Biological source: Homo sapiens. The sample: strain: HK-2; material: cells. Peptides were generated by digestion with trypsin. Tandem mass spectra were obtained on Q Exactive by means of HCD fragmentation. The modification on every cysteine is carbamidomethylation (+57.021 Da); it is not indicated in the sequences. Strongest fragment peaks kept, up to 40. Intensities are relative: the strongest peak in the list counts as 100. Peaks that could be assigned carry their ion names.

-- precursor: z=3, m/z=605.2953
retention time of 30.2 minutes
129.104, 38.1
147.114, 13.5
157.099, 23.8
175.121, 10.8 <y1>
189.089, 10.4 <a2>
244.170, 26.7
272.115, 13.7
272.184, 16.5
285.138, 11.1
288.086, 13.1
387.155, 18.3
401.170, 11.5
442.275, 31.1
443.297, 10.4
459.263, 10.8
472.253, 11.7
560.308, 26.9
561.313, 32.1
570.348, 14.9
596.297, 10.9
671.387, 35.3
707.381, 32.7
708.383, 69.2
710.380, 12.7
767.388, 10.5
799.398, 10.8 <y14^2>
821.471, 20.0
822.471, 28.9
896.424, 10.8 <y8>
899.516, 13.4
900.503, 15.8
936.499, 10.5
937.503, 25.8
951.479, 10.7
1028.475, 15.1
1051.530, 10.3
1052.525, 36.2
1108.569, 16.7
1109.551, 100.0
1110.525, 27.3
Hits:
1) DTTEETLKESFDGSVR [40%]
Neutral mass: 1812.864 Da